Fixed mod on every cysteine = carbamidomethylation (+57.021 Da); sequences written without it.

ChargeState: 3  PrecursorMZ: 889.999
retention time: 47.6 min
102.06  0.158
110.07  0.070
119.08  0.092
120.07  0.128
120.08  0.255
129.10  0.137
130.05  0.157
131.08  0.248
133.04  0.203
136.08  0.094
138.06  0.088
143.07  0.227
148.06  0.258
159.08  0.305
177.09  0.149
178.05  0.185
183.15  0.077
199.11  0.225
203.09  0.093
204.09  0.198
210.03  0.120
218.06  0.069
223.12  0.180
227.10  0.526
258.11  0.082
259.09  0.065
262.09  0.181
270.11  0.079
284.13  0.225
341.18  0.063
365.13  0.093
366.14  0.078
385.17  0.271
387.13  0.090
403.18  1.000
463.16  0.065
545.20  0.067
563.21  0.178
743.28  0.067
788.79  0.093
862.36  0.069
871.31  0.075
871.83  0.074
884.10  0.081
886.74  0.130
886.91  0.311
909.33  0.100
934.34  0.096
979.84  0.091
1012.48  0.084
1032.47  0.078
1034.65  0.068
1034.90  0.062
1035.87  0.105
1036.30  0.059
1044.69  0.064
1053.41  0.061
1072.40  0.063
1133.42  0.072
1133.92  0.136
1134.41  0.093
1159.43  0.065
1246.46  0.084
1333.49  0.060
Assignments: 102.06 y(1)-H2O; 110.07 imm H; 120.07 y(1); 120.08 imm F; 133.04 imm C(cam); 159.08 y(2)-H2O; 177.09 y(2); 262.09 b(2); 284.13 internal PEG; 365.13 internal FGC; 385.17 y(4)-H2O; 387.13 internal CPE; 403.18 y(4); 463.16 b(4); 545.20 y(5)-H2O; 563.21 y(5); 788.79 b(14)-H2O++; 871.31 b(15)++; 909.33 y(8)-H2O; 979.84 b(17)++; 1072.40 b(9); 1159.43 b(10); 1246.46 b(11); 1333.49 b(12)
First choice: TCSNPQHSCSSSCTFGCFCPEGT
ID confidence: secure, 99%
Mods: only the fixed ones | Chemical formula: C104H154N32O41S5 | Calculated monoisotopic mass: 2666.9553 Da | Backbone bonds with an ion: 12 of 22 | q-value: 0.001 | From protein: Mucin-6 (MUC6, Q6W4X9) | Species: Homo sapiens

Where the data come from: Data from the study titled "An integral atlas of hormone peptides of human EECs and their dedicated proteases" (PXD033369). Organism(s): Homo sapiens. Human ileum-derived organoids with doxycycline-inducible NEUROG3 were differentiated into enteroendocrine cells to study prohormone processing. CRISPR-Cas9 knockouts of hormone-processing proteases (PCSK1, PCSK2, PCSK1/PCSK2, CPE, CPB1 and others) were compared with parental and wild-type sibling clones by peptidomics of intracellular lysates and stimulated secretomes, in technical triplicates. Sample conditions: genotype: wild type. A protease was not used on the sample before the peptides were measured. Instrument = Orbitrap Exploris 480.